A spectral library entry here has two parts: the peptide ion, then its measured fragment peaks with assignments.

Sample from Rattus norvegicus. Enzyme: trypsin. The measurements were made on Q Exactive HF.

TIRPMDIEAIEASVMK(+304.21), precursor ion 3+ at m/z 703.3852
155.081 (1)
157.133 (3) int AI-CO
159.113 (3) int SV-CO
173.092 (1) int EA-CO
183.076 (6) int EA-H2O
185.128 (2) int AI
187.108 (1) int SV
187.144 (2) a_2
201.087 (2) int EA
203.121 (1)
215.139 (2) b_2
230.170 (3)
240.134 (1)
243.134 (5) int IE
252.098 (5)
270.108 (3)
305.214 (2) tag ion
314.171 (3) int IEA
344.127 (2) int PMD
371.240 (4) b_3
383.193 (1)
388.288 (2)
450.317 (1)
451.320 (31) y_1
581.358 (2)
582.360 (67) y_2
586.253 (1) int PMDIE
599.333 (1) b_5
657.290 (1) int PMDIEA
681.428 (13) y_3
714.360 (22) b_6
742.355 (2)
768.460 (15) y_4
799.449 (2) a_7
813.391 (1)
827.444 (17) b_7
839.497 (6) y_5
896.427 (1)
898.482 (1)
914.438 (3)
928.491 (6) a_8
938.473 (2) b_8-H2O
950.531 (1) y_6-H2O
956.486 (53) b_8
968.541 (4) y_6
999.529 (11) a_9
1009.512 (5) b_9-H2O
1027.523 (100) b_9
1112.613 (12) a_10
1140.608 (24) b_10
1156.565 (1)
1241.655 (3) a_11
1269.650 (10) b_11
1312.692 (1) a_12
1340.686 (2) b_12
1399.723 (1) a_13
1409.708 (18) b_13-H2O
1427.719 (2) b_13
1498.792 (1)
Confidence: 0.99

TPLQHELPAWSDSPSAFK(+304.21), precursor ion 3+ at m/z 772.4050
110.071 (7) immonium H
116.071 (2)
120.081 (10) immonium F
141.102 (6) int PA-CO
157.097 (15) int SP-CO
159.092 (66) immonium W
167.081 (13) int SP-H2O
169.097 (8) int PA
171.113 (4) a_2
185.092 (17) int SP
187.086 (3)
199.108 (4) b_2
203.066 (9) int SD
230.170 (8)
233.180 (3)
238.119 (12) int PSA-H2O
254.113 (7)
256.129 (10) int PSA
258.124 (3) int AW
266.125 (3) int QH
267.109 (5) int HE
272.088 (3) int SDS-H2O
274.119 (3) int WS
290.098 (7) int SDS
294.181 (3) b_3-H2O
305.214 (8) tag ion
323.225 (4)
325.150 (3)
339.202 (5) int PLQ
355.176 (8) int PAW
362.182 (5) int HEL-H2O
372.119 (3)
375.203 (4)
380.193 (6) int HEL
388.288 (5)
389.145 (4) int WSD
395.167 (4) int QHE
418.298 (7)
440.249 (7) b_4
442.208 (4) int PAWS
451.320 (74) y_1
476.177 (3) int WSDS
476.261 (3) int PLQH
508.252 (6) int LQHE
517.367 (9)
539.225 (4)
549.315 (5) a_5
557.235 (9) int PAWSD
559.299 (6) b_5-H2O
577.309 (11) b_5
597.385 (3)
598.388 (98) y_2
605.304 (10) int PLQHE
611.350 (3)
616.435 (7)
621.337 (5)
626.257 (2)
644.267 (5) int PAWSDS
662.325 (3)
669.425 (53) y_3
678.358 (6) a_6
689.341 (3)
706.352 (48) b_6
715.503 (4)
718.388 (18) int PLQHEL
738.446 (6) y_4-H2O
747.417 (6)
756.457 (67) y_4
766.442 (8)
775.406 (5)
779.440 (4)
791.441 (13) a_7
801.425 (19) b_7-H2O
819.435 (95) b_7
835.499 (6) y_5-H2O
853.510 (100) y_5
886.478 (7)
898.476 (3) b_8-H2O
916.488 (12) b_8
922.532 (3) y_6-H2O
940.542 (16) y_6
959.535 (5) a_9
969.513 (8) b_9-H2O
987.525 (60) b_9
1044.550 (3)
1055.568 (7) y_7
1060.520 (3)
1072.556 (3)
1113.571 (4)
1124.591 (2) y_8-H2O
1142.600 (9) y_8
1145.610 (9) a_10
1155.592 (2) b_10-H2O
1173.605 (20) b_10
1242.629 (3) b_11-H2O
1260.636 (8) b_11
1375.668 (17) b_12
1417.678 (2)
1444.683 (9) b_13-H2O
1462.697 (9) b_13
Confidence: 0.99

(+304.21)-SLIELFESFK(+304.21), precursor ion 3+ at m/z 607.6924
120.081 (58) immonium F
199.071 (2)
207.113 (4)
215.139 (1) int IE-CO
230.170 (3)
233.165 (3) int LF-CO
233.180 (2)
243.134 (2) int IE
249.123 (3) int FE-CO
261.160 (2) int LF
277.118 (7) int FE
305.214 (3) tag ion
346.140 (3) int FES-H2O
364.150 (1) int FES
376.288 (1)
388.288 (2)
392.246 (5) b_1
404.283 (4)
450.317 (1)
451.320 (37) y_1
475.320 (10)
477.326 (5)
487.320 (2) b_2-H2O
505.330 (21) b_2
522.356 (1)
580.366 (2)
590.419 (3) a_3
598.388 (22) y_2
618.414 (28) b_3
667.410 (2) y_3-H2O
685.420 (29) y_3
719.462 (5) a_4
746.454 (2)
747.457 (100) b_4
778.440 (1)
796.452 (6) y_4-H2O
814.463 (14) y_4
832.546 (4) a_5
842.529 (2) b_5-H2O
860.541 (43) b_5
961.531 (4) y_5
1007.610 (4) b_6
1205.674 (2) b_8-H2O
Confidence: 0.99

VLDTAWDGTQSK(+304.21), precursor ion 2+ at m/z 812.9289
110.071 (5)
120.081 (3)
136.076 (2)
138.055 (3)
143.118 (2)
145.097 (4) int TA-CO
155.082 (2) int TA-H2O
159.092 (31) immonium W
170.060 (2)
171.113 (3)
173.092 (7) int TA
175.119 (3)
185.165 (30) a_2
187.086 (3)
189.087 (3) int DT-CO
199.071 (11) int DT-H2O
211.180 (4)
213.160 (20) b_2
217.082 (13) int DT
229.118 (5) int LD
230.129 (3) int AW-CO
230.170 (12)
232.176 (2)
233.181 (2)
239.175 (5)
242.113 (2)
244.093 (3)
258.124 (9) int AW
270.109 (25) int DTA-H2O
272.161 (5)
285.087 (5)
288.119 (12) int DTA
302.114 (8) int WD
305.214 (11) tag ion
312.156 (14) int LDT-H2O
323.225 (7)
328.187 (21) b_3
330.166 (13) int LDT
354.199 (6)
359.171 (6) int TAW
369.176 (8)
373.151 (5) int AWD
383.193 (18)
387.187 (11)
388.288 (8)
401.203 (13) int LDTA
411.224 (11) b_4-H2O
429.234 (11) b_4
437.239 (4)
442.174 (3)
451.320 (47) y_1
454.266 (3)
455.248 (4)
456.188 (2)
472.277 (7) a_5
474.198 (10) int DTAW
482.261 (9) b_5-H2O
500.271 (12) b_5
520.343 (4) y_2-H2O
538.352 (80) y_2
559.287 (3)
571.214 (4)
573.267 (3)
587.281 (4)
589.225 (3)
595.318 (2)
623.317 (2)
648.401 (5) y_3-H2O
649.383 (19) y_3-NH3
658.356 (2) a_6
666.411 (46) y_3
668.343 (2) b_6-H2O
686.352 (5) b_6
702.309 (2)
710.343 (3)
749.445 (3) y_4-H2O
767.459 (28) y_4
789.446 (2)
801.378 (4) b_7
806.466 (15) y_5-H2O
808.457 (2)
824.479 (95) y_5
896.420 (2)
904.473 (2)
921.495 (8) y_6-H2O
922.496 (10)
923.487 (3)
939.506 (100) y_6
949.491 (2)
994.529 (3)
1089.562 (2)
1090.552 (3)
1107.574 (14) y_7-H2O
1109.564 (3)
1125.586 (64) y_7
1178.611 (4) y_8-H2O
1196.623 (16) y_8
1279.661 (3) y_9-H2O
1297.670 (4) y_9
1412.697 (6) y_10
Confidence: 0.99